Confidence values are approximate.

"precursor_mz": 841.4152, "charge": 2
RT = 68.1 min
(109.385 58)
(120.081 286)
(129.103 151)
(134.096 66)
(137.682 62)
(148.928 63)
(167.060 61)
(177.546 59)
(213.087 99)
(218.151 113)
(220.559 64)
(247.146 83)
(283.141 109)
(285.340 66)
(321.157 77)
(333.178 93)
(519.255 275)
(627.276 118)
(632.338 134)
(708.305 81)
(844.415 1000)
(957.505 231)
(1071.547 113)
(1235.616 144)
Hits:
1) VGGSFYNIPDIWDAK (very high, 99%)
PTMs: none; Precursor error: +0.6 ppm; Matched intensity: 78%; Bonds covered: 7 of 14; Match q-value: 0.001; Protein: PTS system, mannose-specfic IIC component (CD630_30130, Q184K3); Protein positions: 41-55; Neutral mass: 1680.816 Da; Stretches of unproven order: V1-Y6, P9-D10, A14-K15
Fragment annotation:
  218.151 y2
  333.178 y3
  519.255 y4
  632.338 y5
  844.415 y7
  957.505 y8
  1071.547 y9
  283.141 b4-H2O
  708.305 b7-NH3
  129.103 a2
  213.087 internal PD
  627.276 internal PDIWD
  120.081 imm. F

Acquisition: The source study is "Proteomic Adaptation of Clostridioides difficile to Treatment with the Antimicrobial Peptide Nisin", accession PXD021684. The sample was sourced from Clostridioides difficile 630. For digestion, trypsin was used. Ion dissociation was performed by HCD.